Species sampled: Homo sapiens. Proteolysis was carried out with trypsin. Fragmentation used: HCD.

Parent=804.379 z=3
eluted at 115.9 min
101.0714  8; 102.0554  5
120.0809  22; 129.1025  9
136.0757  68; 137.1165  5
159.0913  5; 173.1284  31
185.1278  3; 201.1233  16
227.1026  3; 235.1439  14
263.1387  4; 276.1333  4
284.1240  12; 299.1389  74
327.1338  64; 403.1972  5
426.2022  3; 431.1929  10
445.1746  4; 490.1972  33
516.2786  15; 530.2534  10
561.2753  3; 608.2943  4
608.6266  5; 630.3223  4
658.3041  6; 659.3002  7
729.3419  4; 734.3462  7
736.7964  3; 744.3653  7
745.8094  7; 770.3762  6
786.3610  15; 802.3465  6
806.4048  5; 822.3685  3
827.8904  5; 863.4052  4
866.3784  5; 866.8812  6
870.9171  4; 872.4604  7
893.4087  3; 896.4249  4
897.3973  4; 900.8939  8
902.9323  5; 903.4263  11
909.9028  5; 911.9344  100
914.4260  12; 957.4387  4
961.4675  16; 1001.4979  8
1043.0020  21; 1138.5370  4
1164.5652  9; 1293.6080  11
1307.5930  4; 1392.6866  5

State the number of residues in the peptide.
20 residues.

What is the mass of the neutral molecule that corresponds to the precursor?
It is 2410.115 Da, since (m/z − 1.00728) × 3 gives that value.

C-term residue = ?
It is lysine (K).

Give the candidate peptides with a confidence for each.
YYYVPADFVEYEKNNPGSQK (confident)

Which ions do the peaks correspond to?
516.2786: y5
630.3223: y6
744.3653: y7
872.4604: y8
1001.4979: y9
1164.5652: y10
1293.6080: y11
1392.6866: y12
770.3762: y13(2+)
827.8904: y14(2+)
863.4052: y15(2+)
911.9344: y16(2+)
961.4675: y17(2+)
1043.0020: y18(2+)
327.1338: b2
490.1972: b3
129.1025: y1-H2O
902.9323: y16-H2O(2+)
903.4263: y16-NH3(2+)
299.1389: a2
235.1439: internal YV-CO
263.1387: internal YV
284.1240: internal PAD
426.2022: internal YYV
431.1929: internal PADF
659.3002: internal PADFVE
101.0714: Imm-Q
102.0554: Imm-E
120.0809: Imm-F
136.0757: Imm-Y

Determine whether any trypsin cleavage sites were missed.
Yes, 1; the enzyme did not cut after K13.

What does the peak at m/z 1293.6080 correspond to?
The ion y11 accounts for m/z 1293.6080: the last 11 residues (EYEKNNPGSQK), charge 1+.

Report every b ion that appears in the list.
b2 and b3.